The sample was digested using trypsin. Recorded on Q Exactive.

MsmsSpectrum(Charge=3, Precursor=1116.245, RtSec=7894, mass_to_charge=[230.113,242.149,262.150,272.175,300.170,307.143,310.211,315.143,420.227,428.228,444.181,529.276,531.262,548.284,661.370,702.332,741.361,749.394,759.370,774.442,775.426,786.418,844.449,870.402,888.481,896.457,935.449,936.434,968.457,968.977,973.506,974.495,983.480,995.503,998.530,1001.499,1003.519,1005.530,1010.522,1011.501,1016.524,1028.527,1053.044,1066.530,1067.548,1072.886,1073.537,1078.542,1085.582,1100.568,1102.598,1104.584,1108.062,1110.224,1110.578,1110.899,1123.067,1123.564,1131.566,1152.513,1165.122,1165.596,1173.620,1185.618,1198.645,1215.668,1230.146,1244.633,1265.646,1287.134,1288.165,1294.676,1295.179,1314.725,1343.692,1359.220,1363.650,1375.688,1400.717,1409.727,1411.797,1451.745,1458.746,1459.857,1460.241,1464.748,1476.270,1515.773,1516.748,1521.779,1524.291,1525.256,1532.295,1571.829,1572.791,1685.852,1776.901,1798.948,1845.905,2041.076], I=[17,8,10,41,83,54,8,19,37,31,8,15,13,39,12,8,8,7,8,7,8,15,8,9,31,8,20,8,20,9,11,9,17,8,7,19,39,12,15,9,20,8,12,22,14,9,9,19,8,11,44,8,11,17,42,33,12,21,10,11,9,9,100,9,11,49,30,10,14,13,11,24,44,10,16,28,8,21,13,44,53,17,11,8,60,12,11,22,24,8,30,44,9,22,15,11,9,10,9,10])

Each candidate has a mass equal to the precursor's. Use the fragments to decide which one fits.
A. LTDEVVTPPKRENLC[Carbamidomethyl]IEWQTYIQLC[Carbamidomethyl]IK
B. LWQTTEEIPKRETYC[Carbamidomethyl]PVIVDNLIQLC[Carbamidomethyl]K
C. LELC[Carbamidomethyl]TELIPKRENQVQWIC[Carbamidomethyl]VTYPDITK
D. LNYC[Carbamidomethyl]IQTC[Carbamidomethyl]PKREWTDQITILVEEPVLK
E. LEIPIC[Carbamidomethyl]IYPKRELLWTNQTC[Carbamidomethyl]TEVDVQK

The answer is LWQTTEEIPKRETYC[Carbamidomethyl]PVIVDNLIQLC[Carbamidomethyl]K, option B. For the b and y ions, the match counts are 6 for A, 30 for B, 1 for C, 0 for D and 0 for E.

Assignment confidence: confident
Identified fragments: 307.143 = y2; 420.227 = y3; 548.284 = y4; 661.370 = y5; 774.442 = y6; 888.481 = y7; 1003.519 = y8; 1102.598 = y9; 1215.668 = y10; 1314.725 = y11; 1411.797 = y12; 1571.829 = y13; 786.418 = y13(2+); 1173.620 = y19(2+); 1230.146 = y20(2+); 1294.676 = y21(2+); 1359.220 = y22(2+); 1409.727 = y23(2+); 1460.241 = y24(2+); 1524.291 = y25(2+); 1016.524 = y25(3+); 1078.542 = y26(3+); 300.170 = b2; 428.228 = b3; 529.276 = b4; 759.370 = b6; 1001.499 = b8; 968.457 = b15(2+); 1066.530 = b17(2+); 1123.067 = b18(2+); 1287.134 = b21(2+); 1343.692 = b22(2+); 531.262 = y4-NH3; 1085.582 = y9-NH3; 1198.645 = y10-NH3; 974.495 = y16-NH3(2+); 1165.122 = y19-NH3(2+); 1400.717 = y23-H2O(2+); 1451.745 = y24-NH3(2+); 1515.773 = y25-NH3(2+); 741.361 = b6-H2O; 870.402 = b7-H2O; 983.480 = b8-H2O; 272.175 = a2; 1110.224 = prec-H2O(3+); 1110.578 = prec-NH3(3+); 230.113 = int. QT; 242.149 = int. IQ; 310.211 = int. PVI; 315.143 = int. WQ; 1123.564 = b18(2+)+i; 1295.179 = y21(2+)+i